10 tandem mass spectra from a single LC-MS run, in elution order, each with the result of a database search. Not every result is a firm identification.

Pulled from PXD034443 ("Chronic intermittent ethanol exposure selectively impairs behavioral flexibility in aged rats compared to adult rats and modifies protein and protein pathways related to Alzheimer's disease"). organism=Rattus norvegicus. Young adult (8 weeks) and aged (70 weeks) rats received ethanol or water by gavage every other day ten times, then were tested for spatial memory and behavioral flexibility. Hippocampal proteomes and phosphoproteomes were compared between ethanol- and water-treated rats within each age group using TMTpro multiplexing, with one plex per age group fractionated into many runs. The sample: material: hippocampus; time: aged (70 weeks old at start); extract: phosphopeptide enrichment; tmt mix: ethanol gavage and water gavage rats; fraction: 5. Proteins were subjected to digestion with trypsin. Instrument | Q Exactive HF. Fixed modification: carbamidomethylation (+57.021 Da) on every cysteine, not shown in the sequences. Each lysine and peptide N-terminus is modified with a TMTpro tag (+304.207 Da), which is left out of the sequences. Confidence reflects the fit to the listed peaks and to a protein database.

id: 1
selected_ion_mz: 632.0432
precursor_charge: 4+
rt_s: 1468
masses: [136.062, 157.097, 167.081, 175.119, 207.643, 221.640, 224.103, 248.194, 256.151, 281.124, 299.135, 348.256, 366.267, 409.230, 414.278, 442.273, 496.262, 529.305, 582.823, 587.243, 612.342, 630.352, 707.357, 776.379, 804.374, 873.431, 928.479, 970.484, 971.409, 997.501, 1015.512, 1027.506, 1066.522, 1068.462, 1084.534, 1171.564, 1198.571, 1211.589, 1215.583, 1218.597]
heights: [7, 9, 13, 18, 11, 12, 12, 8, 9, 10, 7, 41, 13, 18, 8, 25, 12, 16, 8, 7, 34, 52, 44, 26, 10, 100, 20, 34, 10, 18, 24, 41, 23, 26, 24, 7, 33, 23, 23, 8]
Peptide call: HSTPSNSSNPSGPPS[Phospho]PNSPHR (secure)
Error: +0.8 ppm
Bonds covered: 11 of 20
Protein match: Serine/threonine-protein kinase MRCK beta (Cdc42bpb, Q7TT49)
Organism: Rattus norvegicus
Precursor neutral mass: 2524.144 Da
Identified fragments:
175.119  y1
221.640  b1++
256.151  b2-H2O++
281.124  int(PSN-H2O)
299.135  int(PSN)
409.230  y3
414.278  a1
442.273  b1
496.262  y4
529.305  b2
587.243  int(PSNSSN)
612.342  b3-H2O
630.352  b3
707.357  y6
776.379  y7-H3PO4
873.431  y8-H3PO4
928.479  b6
970.484  y9-H3PO4
971.409  y8
997.501  b7-H2O
1015.512  b7
1027.506  y10-H3PO4
1068.462  y9
1084.534  b8-H2O
1198.571  b9-H2O
1211.589  y12-H3PO4

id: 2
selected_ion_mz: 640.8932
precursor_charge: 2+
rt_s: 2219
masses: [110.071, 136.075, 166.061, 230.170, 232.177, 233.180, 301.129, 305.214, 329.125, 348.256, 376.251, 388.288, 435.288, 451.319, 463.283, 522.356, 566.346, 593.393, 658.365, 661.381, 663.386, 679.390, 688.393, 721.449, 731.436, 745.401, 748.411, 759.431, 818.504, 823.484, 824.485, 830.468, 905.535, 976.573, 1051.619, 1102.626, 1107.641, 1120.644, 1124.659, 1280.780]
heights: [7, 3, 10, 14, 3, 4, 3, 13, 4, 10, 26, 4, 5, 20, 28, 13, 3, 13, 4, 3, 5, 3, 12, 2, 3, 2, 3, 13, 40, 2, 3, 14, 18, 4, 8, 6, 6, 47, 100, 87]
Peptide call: ASPQAAK (secure)
Error: -2.1 ppm
Bonds covered: 6 of 6
Protein match: Protein bassoon (Bsn, O88778)
Organism: Rattus norvegicus
Precursor neutral mass: 1279.772 Da
Identified fragments:
305.214  intact tag
348.256  a1
376.251  b1
435.288  a2
451.319  y1
463.283  b2
522.356  y2
593.393  y3
688.393  b4
721.449  y4
731.436  a5
759.431  b5
818.504  y5
830.468  b6
905.535  y6
1280.780  prec

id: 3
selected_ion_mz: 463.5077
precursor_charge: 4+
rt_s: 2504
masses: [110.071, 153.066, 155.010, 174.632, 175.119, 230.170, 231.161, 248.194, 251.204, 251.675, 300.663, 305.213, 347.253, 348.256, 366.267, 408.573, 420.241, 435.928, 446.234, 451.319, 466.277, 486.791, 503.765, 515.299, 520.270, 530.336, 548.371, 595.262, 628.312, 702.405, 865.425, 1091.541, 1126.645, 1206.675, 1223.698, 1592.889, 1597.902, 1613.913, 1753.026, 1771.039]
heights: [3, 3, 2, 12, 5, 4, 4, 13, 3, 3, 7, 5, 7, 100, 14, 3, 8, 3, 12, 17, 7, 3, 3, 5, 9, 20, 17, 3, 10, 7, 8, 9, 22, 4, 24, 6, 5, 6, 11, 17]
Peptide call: RS[Phospho]PPGPGVPRPPPR (secure)
Error: +0.9 ppm
Bonds covered: 7 of 13
Protein match: Transmembrane protein 163 (Tmem163, A9CMA6)
Organism: Rattus norvegicus
Precursor neutral mass: 1850.002 Da
Identified fragments:
175.119  y1
231.161  b1++
305.213  intact tag
408.573  y12+++
466.277  y4
486.791  y9++
515.299  y10++
530.336  b2-H3PO4
628.312  b2
702.405  y6-NH3
1126.645  y11
1206.675  y12-NH3
1223.698  y12

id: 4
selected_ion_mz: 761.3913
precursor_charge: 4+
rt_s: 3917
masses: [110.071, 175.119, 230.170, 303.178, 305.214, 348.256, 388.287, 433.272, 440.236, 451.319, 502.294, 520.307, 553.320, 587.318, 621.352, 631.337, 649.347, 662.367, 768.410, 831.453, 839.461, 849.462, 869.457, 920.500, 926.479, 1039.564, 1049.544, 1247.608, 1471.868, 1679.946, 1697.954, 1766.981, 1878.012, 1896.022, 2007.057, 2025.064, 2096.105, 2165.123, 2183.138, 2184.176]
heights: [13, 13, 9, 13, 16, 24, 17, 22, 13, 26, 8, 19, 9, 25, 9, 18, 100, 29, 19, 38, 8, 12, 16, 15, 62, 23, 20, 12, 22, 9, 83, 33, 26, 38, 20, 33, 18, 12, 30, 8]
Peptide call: QSELSAEES[Phospho]PEKLGTSQLHQR (secure)
Error: +1.5 ppm
Bonds covered: 16 of 20
Protein match: Coiled-coil domain-containing protein 93 (Ccdc93, Q5BJT7)
Organism: Rattus norvegicus
Precursor neutral mass: 3041.536 Da
Identified fragments:
110.071  immonium H
175.119  y1
303.178  y2
305.214  intact tag
433.272  b1
440.236  y3
502.294  b2-H2O
520.307  b2
553.320  y4
621.352  a3
631.337  b3-H2O
649.347  b3
768.410  y6
831.453  b5-H2O
849.462  b5
869.457  y7
920.500  b6
926.479  y8
1039.564  y9
1049.544  b7
1247.608  b9-H3PO4
1471.868  y10
1679.946  y12-H2O
1697.954  y12
1766.981  y13-H3PO4
1896.022  y14-H3PO4
2025.064  y15-H3PO4
2096.105  y16-H3PO4
2183.138  y17-H3PO4

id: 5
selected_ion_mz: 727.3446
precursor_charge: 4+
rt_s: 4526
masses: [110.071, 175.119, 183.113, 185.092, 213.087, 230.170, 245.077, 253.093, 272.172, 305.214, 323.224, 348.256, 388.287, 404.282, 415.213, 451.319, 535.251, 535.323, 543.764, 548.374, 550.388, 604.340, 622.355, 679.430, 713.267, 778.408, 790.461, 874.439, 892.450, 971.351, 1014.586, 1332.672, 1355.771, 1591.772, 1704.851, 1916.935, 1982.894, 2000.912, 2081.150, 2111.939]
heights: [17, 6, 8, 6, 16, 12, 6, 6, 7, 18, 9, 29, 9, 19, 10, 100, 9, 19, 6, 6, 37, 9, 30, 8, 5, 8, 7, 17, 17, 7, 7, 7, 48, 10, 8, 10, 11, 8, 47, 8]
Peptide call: VMSSS[Phospho]NPDLAGTHCAADEEVK (uncertain); or VMSS[Phospho]SNPDLAGTHCAADEEVK (uncertain)
Protein match: Dedicator of cytokinesis 8 (Dock8, A0A8I6A829)
Organism: Rattus norvegicus
Precursor neutral mass: 2905.349 Da
Identified fragments for the first candidate:
110.071  immonium H
185.092  int(PD-CO)
213.087  int(PD)
245.077  int(DE)
305.214  intact tag
404.282  b1
451.319  y1
535.323  b2
550.388  y2
604.340  b3-H2O
622.355  b3
679.430  y3
778.408  b5-H3PO4
790.461  y4-H2O
892.450  b6-H3PO4
1591.772  y12
1704.851  y13
1916.935  y15
2000.912  b17-H3PO4

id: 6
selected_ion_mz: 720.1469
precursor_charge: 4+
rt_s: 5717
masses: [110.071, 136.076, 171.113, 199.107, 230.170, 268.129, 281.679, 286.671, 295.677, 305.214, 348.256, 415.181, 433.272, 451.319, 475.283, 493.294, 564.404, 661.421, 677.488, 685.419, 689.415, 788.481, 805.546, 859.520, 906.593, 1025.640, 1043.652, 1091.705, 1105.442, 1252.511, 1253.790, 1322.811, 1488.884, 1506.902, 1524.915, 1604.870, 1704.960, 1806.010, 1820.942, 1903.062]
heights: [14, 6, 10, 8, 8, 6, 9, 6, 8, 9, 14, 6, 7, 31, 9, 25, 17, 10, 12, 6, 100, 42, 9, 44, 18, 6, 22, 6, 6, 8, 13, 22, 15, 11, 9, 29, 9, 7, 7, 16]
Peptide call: TSPVVAPTSEPSS[Phospho]PLHTQLLK (probable); or TSPVVAPTSEPS[Phospho]SPLHTQLLK (outside chance)
Error: +1.4 ppm
Bonds covered: 13 of 20
Precursor neutral mass: 2876.558 Da
Identified fragments for the first candidate:
110.071  immonium H
171.113  int(VA)
199.107  int(PT)
305.214  intact tag
415.181  int(PTSE)
451.319  y1
475.283  b2-H2O
493.294  b2
564.404  y2
661.421  a4
677.488  y3
689.415  b4
788.481  b5
805.546  y4
859.520  b6
906.593  y5
1025.640  y6-H2O
1043.652  y6
1253.790  y8
1322.811  y9-H3PO4
1506.902  y11-H3PO4
1604.870  y11
1820.942  y13

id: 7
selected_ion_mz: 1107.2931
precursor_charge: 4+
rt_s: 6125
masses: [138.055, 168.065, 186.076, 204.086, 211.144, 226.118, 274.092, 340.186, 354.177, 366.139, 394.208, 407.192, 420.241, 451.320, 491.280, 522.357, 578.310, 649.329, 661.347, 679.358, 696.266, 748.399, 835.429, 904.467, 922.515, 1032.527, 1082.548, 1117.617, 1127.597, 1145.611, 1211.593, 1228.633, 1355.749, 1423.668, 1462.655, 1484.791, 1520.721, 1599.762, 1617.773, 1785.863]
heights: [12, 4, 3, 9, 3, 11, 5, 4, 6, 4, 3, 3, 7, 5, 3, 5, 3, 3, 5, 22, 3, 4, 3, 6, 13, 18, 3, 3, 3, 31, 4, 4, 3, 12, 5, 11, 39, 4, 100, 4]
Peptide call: NASTPQQLPLEPVS[Phospho]PTGQVSPQPAPPPDECPSSEAK (uncertain); or NASTPQQLPLEPVSPTGQVS[Phospho]PQPAPPPDECPSSEAK (uncertain)
Protein match: MAP7 domain-containing protein 1 (Map7d1, A0A8I5ZM56)
Organism: Rattus norvegicus
Precursor neutral mass: 4425.143 Da
Identified fragments for the first candidate:
211.144  int(LP)
226.118  int(PQ)
340.186  int(PLE)
354.177  int(PQQ)
394.208  int(PQPA)
407.192  int(PPPD)
451.320  y1
522.357  y2
661.347  b4-NH3
696.266  int(PPPDEC)
922.515  y6
1082.548  y7
1127.597  b8-NH3
1211.593  y8
1423.668  y10
1520.721  y11
1599.762  y12-H2O
1617.773  y12
1785.863  y14

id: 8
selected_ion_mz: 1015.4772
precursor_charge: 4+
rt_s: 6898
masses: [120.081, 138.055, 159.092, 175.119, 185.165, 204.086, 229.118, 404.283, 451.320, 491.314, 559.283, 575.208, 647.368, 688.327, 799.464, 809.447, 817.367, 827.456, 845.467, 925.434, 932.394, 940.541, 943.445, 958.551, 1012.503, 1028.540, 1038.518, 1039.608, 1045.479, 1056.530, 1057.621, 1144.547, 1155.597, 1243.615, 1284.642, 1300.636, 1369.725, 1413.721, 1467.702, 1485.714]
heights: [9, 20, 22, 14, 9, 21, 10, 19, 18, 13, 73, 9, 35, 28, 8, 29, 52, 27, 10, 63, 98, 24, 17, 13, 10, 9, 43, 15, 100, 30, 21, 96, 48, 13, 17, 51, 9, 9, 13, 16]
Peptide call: VSSS[Phospho]PTLVENSLEQSEWGSEDLGVVIDEEPASER (favoured); or VSS[Phospho]SPTLVENSLEQSEWGSEDLGVVIDEEPASER (outside chance)
Protein match: Echinoderm microtubule-associated protein-like 4 (Eml4, A0A0G2K2Z0)
Organism: Rattus norvegicus
Precursor neutral mass: 4057.880 Da
Identified fragments for the first candidate:
159.092  immonium W
175.119  y1
229.118  int(VE)
404.283  b1
491.314  b2
559.283  y5
647.368  b4-H3PO4
688.327  y6
817.367  y7
845.467  b6-H3PO4
925.434  b6-H2O
932.394  y8
943.445  b6
958.551  b7-H3PO4
1028.540  a7
1038.518  b7-H2O
1045.479  y9
1056.530  b7
1057.621  b8-H3PO4
1144.547  y10
1155.597  b8
1243.615  y11
1284.642  b9
1300.636  y12
1413.721  y13
1467.702  b11-H2O
1485.714  b11

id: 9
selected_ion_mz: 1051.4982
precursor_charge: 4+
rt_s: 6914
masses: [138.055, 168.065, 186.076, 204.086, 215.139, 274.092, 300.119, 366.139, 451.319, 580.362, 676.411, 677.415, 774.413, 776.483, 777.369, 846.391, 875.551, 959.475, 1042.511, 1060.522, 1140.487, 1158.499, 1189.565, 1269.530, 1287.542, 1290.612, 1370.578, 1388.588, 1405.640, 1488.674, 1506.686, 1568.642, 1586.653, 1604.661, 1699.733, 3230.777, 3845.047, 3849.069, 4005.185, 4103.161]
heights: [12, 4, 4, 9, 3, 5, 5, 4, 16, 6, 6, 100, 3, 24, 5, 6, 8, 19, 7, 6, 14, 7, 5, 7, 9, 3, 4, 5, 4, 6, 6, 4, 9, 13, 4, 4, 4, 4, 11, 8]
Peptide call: NQDDS[Phospho]LTETDTLEITDQDMFGDASTSLVVPEK (probable)
Error: +0.1 ppm
Bonds covered: 10 of 31
Protein match: Phosphofurin acidic cluster sorting protein 1 (Pacs1, O88588)
Organism: Rattus norvegicus
Precursor neutral mass: 4201.964 Da
Identified fragments:
215.139  int(LT)
451.319  y1
580.362  y2
677.415  y3
776.483  y4
777.369  b4
846.391  b5-H3PO4
875.551  y5
959.475  b6-H3PO4
1060.522  b7-H3PO4
1140.487  b7-H2O
1158.499  b7
1189.565  b8-H3PO4
1269.530  b8-H2O
1287.542  b8
1290.612  b9-H3PO4
1370.578  b9-H2O
1388.588  b9
1405.640  b10-H3PO4
1506.686  b11-H3PO4
1586.653  b11-H2O
1604.661  b11
1699.733  b12-H2O

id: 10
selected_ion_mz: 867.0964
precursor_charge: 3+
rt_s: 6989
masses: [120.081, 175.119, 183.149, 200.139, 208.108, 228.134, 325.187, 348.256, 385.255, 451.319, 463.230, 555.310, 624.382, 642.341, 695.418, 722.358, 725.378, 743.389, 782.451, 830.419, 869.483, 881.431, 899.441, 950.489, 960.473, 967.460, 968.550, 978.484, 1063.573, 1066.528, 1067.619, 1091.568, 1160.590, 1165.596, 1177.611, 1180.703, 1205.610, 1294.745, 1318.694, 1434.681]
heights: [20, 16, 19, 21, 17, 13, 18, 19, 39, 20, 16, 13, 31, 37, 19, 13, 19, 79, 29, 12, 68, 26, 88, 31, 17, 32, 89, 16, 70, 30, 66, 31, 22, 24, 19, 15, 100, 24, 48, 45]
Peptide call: SYSTSS[Phospho]PINIVVSSAGLS[Phospho]PIR (secure)
Error: +0.2 ppm
Bonds covered: 10 of 20
Protein match: Catenin delta 2 (Ctnnd2, F1M787)
Organism: Rattus norvegicus
Precursor neutral mass: 2598.267 Da
Identified fragments:
175.119  y1
200.139  int(IN-CO)
228.134  int(IN)
325.187  int(PIN)
385.255  y3
555.310  b2
624.382  y6-H3PO4
642.341  b3
695.418  y7-H3PO4
722.358  y6
725.378  b4-H2O
743.389  b4
782.451  y8-H3PO4
830.419  b5
869.483  y9-H3PO4
899.441  b6-H3PO4
967.460  y9
968.550  y10-H3PO4
1066.528  y10
1067.619  y11-H3PO4
1165.596  y11
1180.703  y12-H3PO4
1294.745  y13-H3PO4
1434.681  b10